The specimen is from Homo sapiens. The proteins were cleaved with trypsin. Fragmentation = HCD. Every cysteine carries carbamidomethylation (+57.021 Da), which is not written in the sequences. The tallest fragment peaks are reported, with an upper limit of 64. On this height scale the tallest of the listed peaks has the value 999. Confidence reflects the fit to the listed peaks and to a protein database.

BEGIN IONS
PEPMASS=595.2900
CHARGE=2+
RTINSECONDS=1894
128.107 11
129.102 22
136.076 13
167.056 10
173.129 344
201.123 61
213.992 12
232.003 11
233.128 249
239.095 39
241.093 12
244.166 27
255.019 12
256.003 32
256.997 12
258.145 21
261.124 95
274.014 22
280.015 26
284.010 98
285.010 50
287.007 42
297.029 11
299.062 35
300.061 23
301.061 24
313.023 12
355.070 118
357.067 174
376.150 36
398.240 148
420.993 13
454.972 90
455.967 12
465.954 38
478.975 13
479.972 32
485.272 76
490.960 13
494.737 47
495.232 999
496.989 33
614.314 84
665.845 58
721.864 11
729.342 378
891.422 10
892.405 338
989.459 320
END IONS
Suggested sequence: SIPYDQ(deam)SPGPK
Probability correct: 99%
Modifications: deamidation on Q6
Matched intensity: 73%
Bonds covered: 7 of 10
Precursor neutral mass: 1188.565 Da
Order not fixed by the main ion series: S1-I2, P8-G9, P10-K11
Peak labels:
y1-H2O 129.102
imm Y 136.076
a2 173.129
b2 201.123
int. PY-CO 233.128
y2 244.166
int. PY 261.124
int. PYD 376.150
y4 398.240
y5 485.272
y9(2+) 495.232
y6 614.314
y7 729.342
y8 892.405
y9 989.459